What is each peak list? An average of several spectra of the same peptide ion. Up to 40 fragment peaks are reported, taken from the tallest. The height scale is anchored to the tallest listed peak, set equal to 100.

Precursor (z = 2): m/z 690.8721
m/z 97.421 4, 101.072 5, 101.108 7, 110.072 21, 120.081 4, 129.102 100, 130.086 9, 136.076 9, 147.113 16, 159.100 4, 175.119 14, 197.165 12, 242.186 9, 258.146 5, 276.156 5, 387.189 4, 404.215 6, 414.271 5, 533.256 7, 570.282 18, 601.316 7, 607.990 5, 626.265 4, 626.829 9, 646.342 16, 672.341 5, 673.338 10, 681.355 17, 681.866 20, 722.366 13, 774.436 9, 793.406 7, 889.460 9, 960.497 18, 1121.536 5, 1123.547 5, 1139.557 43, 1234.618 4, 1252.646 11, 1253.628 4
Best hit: KIY[Oxidation]ADKLEQEK
Assignment confidence: high, 99%
Also possible: none found
Modifications: oxidation on Y3 | Chemical formula: C61H101N15O21 | Backbone bonds with an ion: 10 of 10 | Source protein: 2-oxoglutarate dehydrogenase E1 component (sucA, P0AFG3) | Position in protein: 485-495 | Species: Escherichia coli
Annotated peaks: 101.072 (imm(Q)); 101.108 (a1); 129.102 (y1-H2O); 130.086 (y1-NH3); 136.076 (imm(Y)); 147.113 (y1); 242.186 (b2); 258.146 (y2-H2O); 276.156 (y2); 387.189 (y3-NH3); 404.215 (y3); 533.256 (y4); 570.282 (y9 2+); 626.829 (y10 2+); 646.342 (y5); 681.866 (parent-H2O 2+); 774.436 (y6); 889.460 (y7); 960.497 (y8); 1121.536 (y9-H2O); 1139.557 (y9); 1234.618 (b10); 1252.646 (y10); 1253.628 (y10 iso1)

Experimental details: The analysed material came from Escherichia coli. The fragments were produced by HCD.